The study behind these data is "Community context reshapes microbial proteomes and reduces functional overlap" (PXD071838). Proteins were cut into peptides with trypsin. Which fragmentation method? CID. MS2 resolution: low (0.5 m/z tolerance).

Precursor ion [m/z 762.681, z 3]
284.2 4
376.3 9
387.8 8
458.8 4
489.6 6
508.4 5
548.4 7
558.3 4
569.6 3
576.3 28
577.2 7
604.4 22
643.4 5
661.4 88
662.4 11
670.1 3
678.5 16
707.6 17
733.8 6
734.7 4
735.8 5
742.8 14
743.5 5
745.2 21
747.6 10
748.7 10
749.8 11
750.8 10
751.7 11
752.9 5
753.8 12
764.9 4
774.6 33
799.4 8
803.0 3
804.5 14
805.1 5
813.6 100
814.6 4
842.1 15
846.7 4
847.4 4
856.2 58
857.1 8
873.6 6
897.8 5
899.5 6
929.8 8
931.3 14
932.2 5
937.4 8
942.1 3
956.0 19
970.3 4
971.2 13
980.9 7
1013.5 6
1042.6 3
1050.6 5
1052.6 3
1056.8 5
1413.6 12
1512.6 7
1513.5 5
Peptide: VEVTM(+15.99)PEEYM(+15.99)GDVIGDINSR [99%]
Calculated monoisotopic mass: 2285.0192 Da
Explained intensity: 70%
Backbone bonds with an ion: 10 of 19
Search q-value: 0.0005
Fragment assignments: 376.3 y(3); 387.8 y(7)++; 558.3 b(5)-H2O; 576.3 b(5); 577.2 b(5) isotope; 604.4 y(5); 643.4 y(6)-H2O; 661.4 y(6); 662.4 y(6) isotope; 678.5 y(12)++; 707.6 b(12)++; 742.8 y(13)++; 774.6 y(7); 804.5 b(14)-H2O++; 813.6 b(14)++; 842.1 b(15)++; 856.2 y(15)++; 873.6 y(8); 899.5 b(16)++; 929.8 y(16)++; 931.3 b(8); 932.2 b(8) isotope; 956.0 b(17)++; 971.2 y(17)-H2O++; 1413.6 b(12); 1512.6 b(13); 1513.5 b(13) isotope